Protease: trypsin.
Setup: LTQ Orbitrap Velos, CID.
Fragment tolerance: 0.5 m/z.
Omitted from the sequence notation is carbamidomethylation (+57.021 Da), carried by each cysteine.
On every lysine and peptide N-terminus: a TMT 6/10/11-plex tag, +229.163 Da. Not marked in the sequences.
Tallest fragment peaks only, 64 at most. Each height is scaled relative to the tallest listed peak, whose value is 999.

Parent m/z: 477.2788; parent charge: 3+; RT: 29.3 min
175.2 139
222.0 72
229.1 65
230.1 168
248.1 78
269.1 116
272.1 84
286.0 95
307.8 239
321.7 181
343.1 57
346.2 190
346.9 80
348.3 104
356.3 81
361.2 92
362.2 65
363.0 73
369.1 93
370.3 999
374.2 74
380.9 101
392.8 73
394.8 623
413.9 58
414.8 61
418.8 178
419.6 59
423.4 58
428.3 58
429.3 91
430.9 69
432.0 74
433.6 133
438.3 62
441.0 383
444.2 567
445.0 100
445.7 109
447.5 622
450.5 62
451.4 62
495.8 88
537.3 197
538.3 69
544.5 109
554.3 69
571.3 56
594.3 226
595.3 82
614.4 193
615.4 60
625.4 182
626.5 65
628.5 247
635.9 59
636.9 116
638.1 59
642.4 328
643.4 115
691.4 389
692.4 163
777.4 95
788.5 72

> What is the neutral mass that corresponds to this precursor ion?
The value is 1428.815 Da, the product of (m/z − 1.00728) and 3.

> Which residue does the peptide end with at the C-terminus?
Arginine [R].

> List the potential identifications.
{"RGGAAPPGPPPAR": "99%"}

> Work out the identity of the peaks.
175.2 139 y1
222.0 72 n/a
229.1 65 y2-NH3
230.1 168 n/a
248.1 78 n/a
269.1 116 y5 2+
272.1 84 n/a
286.0 95 n/a
307.8 239 n/a
321.7 181 b5 2+
343.1 57 y3
346.2 190 y7 2+
346.9 80 n/a
348.3 104 n/a
356.3 81 n/a
361.2 92 n/a
362.2 65 n/a
363.0 73 n/a
369.1 93 n/a
370.3 999 b6 2+
374.2 74 n/a
380.9 101 n/a
392.8 73 n/a
394.8 623 y8 2+
413.9 58 n/a
414.8 61 n/a
418.8 178 b7 2+
419.6 59 n/a
423.4 58 n/a
428.3 58 n/a
429.3 91 n/a
430.9 69 n/a
432.0 74 n/a
433.6 133 n/a
438.3 62 n/a
441.0 383 n/a
444.2 567 n/a
445.0 100 n/a
445.7 109 n/a
447.5 622 b8 2+
450.5 62 n/a
451.4 62 n/a
495.8 88 b9 2+
537.3 197 y5
538.3 69 y5 isotope
544.5 109 b10 2+
554.3 69 b4-NH3
571.3 56 b4
594.3 226 y6
595.3 82 y6 isotope
614.4 193 a5
615.4 60 n/a
625.4 182 b5-NH3
626.5 65 b5-NH3 isotope
628.5 247 b12 2+
635.9 59 n/a
636.9 116 n/a
638.1 59 n/a
642.4 328 b5
643.4 115 b5 isotope
691.4 389 y7
692.4 163 y7 isotope
777.4 95 n/a
788.5 72 y8

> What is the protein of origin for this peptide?
Eukaryotic translation initiation factor 3 subunit A (PCAL00307_LOCUS6359, A0A7S3ZQV0), residues 1061 to 1073.

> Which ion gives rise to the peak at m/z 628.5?
It is b12 2+ at m/z 628.5: the first 12 residues (RGGAAPPGPPPA), charge 2+.